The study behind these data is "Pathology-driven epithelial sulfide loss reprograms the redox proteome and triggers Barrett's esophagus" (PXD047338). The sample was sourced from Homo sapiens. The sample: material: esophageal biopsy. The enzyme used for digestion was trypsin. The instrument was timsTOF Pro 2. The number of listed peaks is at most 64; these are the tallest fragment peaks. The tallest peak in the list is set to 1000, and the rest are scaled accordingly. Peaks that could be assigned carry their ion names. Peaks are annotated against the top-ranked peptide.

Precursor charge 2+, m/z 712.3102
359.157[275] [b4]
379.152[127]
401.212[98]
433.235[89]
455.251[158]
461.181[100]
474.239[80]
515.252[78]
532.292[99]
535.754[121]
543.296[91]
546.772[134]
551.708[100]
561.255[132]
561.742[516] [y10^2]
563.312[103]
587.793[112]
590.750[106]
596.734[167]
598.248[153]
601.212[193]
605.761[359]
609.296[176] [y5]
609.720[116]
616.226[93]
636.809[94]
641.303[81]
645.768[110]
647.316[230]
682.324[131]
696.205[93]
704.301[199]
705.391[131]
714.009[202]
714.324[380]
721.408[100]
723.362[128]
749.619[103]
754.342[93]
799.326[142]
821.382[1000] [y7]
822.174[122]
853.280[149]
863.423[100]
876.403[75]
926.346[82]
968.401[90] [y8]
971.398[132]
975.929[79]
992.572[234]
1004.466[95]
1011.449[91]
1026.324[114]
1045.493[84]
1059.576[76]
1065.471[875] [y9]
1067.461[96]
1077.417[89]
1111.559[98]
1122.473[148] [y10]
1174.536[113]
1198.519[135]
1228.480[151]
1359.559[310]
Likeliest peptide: DVSGPM[Oxidation]PDSYSPR - 0.90
Modifications: oxidation on M6
Chemical formula: C59H90N16O23S
Calculated mass: 1422.6085 Da
Error: -1.9 ppm
Backbone bonds with an ion: 5 of 12
Precursor neutral mass: 1422.606 Da
Residues whose order the peaks leave open: D1-S3, P7-D8, S9-R13